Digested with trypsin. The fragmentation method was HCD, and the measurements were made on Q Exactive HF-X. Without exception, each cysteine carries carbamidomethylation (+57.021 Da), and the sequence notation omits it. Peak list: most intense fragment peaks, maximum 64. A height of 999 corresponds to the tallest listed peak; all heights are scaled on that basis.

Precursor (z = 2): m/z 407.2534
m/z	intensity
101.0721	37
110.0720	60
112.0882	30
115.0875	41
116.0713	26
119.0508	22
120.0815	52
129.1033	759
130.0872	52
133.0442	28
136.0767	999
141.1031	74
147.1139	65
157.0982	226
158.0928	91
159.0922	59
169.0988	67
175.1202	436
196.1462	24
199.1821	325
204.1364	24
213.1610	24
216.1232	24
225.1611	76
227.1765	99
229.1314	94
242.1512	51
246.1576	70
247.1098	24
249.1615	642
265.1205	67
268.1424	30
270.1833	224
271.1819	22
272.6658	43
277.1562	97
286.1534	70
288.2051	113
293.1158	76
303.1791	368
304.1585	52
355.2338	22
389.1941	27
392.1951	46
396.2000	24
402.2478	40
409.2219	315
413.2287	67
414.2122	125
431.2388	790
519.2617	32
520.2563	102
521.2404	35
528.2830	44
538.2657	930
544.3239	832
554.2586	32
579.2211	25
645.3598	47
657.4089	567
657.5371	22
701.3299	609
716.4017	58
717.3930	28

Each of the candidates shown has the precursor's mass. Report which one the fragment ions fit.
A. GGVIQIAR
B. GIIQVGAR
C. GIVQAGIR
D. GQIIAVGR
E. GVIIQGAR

GVIIQGAR, option E. Per candidate, the matched b and y ions number 2 for A, 4 for B, 5 for C, 2 for D and 10 for E.

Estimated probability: 0.99
Ions assigned: y5 (544.3239) | y4 (431.2388) | a2 (129.1033) | y6 (657.4089) | y1 (175.1202) | y3 (303.1791) | internal II-CO (199.1821) | b2 (157.0982) | b3 (270.1833) | y4-NH3 (414.2122) | internal II (227.1765) | y2-NH3 (229.1314) | y1-NH3 (158.0928) | y3-NH3 (286.1534) | y2 (246.1576) | y4-H2O (413.2287) | internal IQ (242.1512) | y5²⁺ (272.6658) | imm. Q (101.0721) | imm. R-NH3 (112.0882) | y4²⁺ (216.1232) | internal VI (213.1610) | internal IIQ (355.2338)